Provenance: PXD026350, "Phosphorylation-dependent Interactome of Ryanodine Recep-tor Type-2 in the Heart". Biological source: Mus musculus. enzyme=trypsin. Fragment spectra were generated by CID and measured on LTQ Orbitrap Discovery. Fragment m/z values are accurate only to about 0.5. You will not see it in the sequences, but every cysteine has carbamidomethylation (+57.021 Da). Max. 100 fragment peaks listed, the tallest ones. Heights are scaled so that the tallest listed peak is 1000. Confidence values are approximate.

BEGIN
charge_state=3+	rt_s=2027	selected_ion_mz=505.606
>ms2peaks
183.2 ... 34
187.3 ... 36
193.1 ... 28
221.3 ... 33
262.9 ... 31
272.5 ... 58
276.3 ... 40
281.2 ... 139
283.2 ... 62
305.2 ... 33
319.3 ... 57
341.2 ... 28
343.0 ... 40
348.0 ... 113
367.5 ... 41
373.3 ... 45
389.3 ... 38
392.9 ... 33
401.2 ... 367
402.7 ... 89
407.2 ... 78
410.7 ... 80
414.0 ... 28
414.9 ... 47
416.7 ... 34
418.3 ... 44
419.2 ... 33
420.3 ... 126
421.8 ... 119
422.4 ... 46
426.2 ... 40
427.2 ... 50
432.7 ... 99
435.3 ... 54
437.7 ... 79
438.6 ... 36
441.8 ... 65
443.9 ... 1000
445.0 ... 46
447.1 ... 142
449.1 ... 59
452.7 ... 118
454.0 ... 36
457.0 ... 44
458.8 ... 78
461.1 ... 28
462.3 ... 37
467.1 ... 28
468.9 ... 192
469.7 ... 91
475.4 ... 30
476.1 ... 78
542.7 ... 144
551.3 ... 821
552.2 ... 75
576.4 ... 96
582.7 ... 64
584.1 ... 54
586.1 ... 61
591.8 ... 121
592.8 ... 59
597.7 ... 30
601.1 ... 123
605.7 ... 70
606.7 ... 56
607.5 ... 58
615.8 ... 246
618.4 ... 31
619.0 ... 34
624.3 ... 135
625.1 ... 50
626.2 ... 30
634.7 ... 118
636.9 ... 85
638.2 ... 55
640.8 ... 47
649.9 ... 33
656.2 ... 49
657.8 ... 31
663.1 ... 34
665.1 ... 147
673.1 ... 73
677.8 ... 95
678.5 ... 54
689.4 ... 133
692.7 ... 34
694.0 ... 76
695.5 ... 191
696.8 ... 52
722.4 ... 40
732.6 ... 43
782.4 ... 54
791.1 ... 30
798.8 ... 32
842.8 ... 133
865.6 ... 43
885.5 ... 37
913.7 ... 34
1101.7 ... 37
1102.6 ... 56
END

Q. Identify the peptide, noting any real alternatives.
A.
#1 ADVKSTAFAFRSSK [0.99]

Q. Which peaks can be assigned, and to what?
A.
  410.7 b(8) 2+ or y(11) 3+
  421.8 y(7) 2+
  443.9 y(12) 3+
  551.3 y(10) 2+
  615.8 y(11) 2+
  624.3 y(5)
  665.1 y(12) 2+
  695.5 y(6)
  913.7 y(8)
  1101.7 y(10)

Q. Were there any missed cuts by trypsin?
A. The missed-cleavage count is 2, with no cut after K4 and R11.

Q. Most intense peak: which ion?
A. The peak at m/z 443.9 is assigned to y(12) 3+, which represents the last 12 residues (VKSTAFAFRSSK), charge 3+.

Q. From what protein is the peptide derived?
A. Ryanodine receptor 2 (Ryr2, E9Q401), residues 322 to 335.

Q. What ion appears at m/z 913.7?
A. The peak at m/z 913.7 is the ion y(8), which here means the last 8 residues (AFAFRSSK), charge 1+.